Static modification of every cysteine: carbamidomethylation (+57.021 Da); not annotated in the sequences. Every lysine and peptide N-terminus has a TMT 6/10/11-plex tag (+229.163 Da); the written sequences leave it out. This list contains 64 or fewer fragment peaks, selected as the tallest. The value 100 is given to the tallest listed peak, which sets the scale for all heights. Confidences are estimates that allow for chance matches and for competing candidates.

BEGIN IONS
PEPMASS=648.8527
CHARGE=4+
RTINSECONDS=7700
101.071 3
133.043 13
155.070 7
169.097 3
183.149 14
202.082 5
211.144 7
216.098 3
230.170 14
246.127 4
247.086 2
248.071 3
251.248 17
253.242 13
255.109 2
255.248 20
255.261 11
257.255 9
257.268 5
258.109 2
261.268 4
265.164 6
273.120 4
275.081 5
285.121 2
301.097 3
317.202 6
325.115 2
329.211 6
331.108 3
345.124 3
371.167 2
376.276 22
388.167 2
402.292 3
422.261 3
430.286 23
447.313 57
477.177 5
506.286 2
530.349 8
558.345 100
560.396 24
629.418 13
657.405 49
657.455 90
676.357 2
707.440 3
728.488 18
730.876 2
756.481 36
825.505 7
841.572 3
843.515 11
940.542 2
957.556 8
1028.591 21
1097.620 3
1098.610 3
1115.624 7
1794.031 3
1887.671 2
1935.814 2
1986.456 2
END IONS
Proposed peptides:
1. SLQVVSNASCTTNCLAPLAK	high, 99%
Modifications: only the fixed ones
Elemental formula: C104[13C]8H192N28[15N]2O35S2
Calculated monoisotopic mass: 2591.3817 Da
Precursor error: +0.0 ppm
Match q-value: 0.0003
From protein: Glyceraldehyde-3-phosphate dehydrogenase (A0A3Q2G876)
Location: 141-160
Neutral mass: 2591.382 Da
Residues the ladder does not order: C10-C14
Marked peaks: 558.345: b3, 657.455: y4, 447.313: y2, 756.481: b5, 560.396: y3, 430.286: b2, 376.276: y1, 1028.591: b8, 728.488: y5, 230.170: intact tag, 183.149: PL-CO internal, 133.043: immonium C(cam), 843.515: b6, 957.556: b7, 530.349: a3, 1115.624: b9, 825.505: b6-H2O, 211.144: PL internal, 317.202: b1, 202.082: SN internal, 275.081: NC internal, 477.177: CTTN internal, 273.120: SNA internal, 402.292: a2, 216.098: TN internal, 101.071: immonium Q, 248.071: SC internal, 169.097: AP internal, 1097.620: b9-H2O, 841.572: y6, 255.109: SNA-H2O internal, 388.167: NCL internal, 730.876: y11-NH3(2+), 247.086: NC-CO internal

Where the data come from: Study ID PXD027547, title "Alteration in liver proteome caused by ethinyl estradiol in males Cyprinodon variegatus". Species: Cyprinodon variegatus. Sample details: run type: fraction series; material: liver; sex: male; TMT mix: 5 ethinyl estradiol 100 ng/L pools and 5 solvent control (DMSO) pools; time: 7 days exposure. The peptides come from proteins digested with trypsin. The experiment used LTQ Orbitrap Elite as its mass spectrometer.